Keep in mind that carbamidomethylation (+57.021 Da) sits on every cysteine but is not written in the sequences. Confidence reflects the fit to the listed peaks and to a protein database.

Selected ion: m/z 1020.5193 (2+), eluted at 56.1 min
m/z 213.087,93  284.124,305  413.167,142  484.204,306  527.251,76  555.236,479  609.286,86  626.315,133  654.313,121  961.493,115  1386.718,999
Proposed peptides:
1) APDAEAVPLNTPADLEAFAK [0.90]
Formula: C91H142N22O31; Monoisotopic mass: 2039.0211 Da; Intensity explained: 94%; Bond coverage: 5 of 19; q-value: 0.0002; Protein match: Malonyl CoA-acyl carrier protein transacylase (CCNA_01746, A0A0H3C853); Position in protein: 293-312; Termini: one end was not made by the enzyme; Residues whose order the peaks leave open: A1-D3, A4-E5, P8-T11, P12-K20
Peak annotations:
mz,ion
1386.718,y13
555.236,b6
484.204,b5
284.124,b3
413.167,int PDAE
626.315,a7
654.313,b7
961.493,y9
213.087,int PD

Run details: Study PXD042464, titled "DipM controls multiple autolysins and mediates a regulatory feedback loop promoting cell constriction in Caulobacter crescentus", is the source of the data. The material is from Caulobacter vibrioides. Sample conditions: strain: NA1000 derivative; material: cells; extract: anti-FLAG co-immunoprecipitation after formaldehyde crosslinking. The digesting enzyme was trypsin. Spectra from Q Exactive Plus, fragmentation method HCD.